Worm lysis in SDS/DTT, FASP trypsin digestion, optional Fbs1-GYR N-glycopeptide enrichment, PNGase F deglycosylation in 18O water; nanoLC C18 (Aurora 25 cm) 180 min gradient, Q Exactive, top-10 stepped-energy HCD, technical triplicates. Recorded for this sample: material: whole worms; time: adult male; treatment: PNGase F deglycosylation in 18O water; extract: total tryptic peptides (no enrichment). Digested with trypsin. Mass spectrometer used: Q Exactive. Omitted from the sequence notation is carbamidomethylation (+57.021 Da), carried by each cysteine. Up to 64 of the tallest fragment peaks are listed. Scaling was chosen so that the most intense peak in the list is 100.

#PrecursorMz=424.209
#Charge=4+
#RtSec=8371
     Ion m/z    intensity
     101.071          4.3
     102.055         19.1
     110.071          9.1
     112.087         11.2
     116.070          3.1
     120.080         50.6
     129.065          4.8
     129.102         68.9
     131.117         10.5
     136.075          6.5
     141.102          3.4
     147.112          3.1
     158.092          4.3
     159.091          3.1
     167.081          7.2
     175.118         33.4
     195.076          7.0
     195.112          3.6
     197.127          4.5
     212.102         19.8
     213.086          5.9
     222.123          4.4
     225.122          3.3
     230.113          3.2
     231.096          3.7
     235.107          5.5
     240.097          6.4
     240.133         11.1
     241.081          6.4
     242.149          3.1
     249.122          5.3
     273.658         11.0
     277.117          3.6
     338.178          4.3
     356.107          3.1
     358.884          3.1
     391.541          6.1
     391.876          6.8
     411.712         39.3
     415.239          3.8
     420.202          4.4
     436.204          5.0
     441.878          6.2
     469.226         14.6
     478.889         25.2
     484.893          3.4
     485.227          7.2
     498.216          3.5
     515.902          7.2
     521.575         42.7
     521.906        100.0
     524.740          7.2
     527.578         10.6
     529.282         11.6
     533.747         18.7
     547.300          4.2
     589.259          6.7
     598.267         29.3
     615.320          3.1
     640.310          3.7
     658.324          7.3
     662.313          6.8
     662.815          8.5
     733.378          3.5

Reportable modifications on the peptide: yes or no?
No reportable modification.

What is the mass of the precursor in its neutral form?
1692.807 Da, from (m/z − 1.00728) × 4.

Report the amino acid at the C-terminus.
Arginine, written R.

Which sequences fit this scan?
IQEKEEDFENTRR (99%)

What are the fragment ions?
ion	m/z
imm. Q	101.071
imm. E	102.055
imm. R-NH3	112.087
imm. F	120.080
y1-NH3	158.092
y1	175.118
b2-NH3	225.122
b2	242.149
y4^2+	273.658
y5^2+	338.178
y6^2+	411.712
y3-NH3	415.239
y10^3+	441.878
y7^2+	469.226
y11^3+	484.893
y8-H2O^2+	524.740
y12^3+	527.578
y4-NH3	529.282
y8^2+	533.747
y9-H2O^2+	589.259
y9^2+	598.267
y5-NH3	658.324
y10^2+	662.313
y10^2+ isotope	662.815

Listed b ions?
b2.

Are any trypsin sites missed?
The chain stayed uncut after K4 and R12, which makes 2.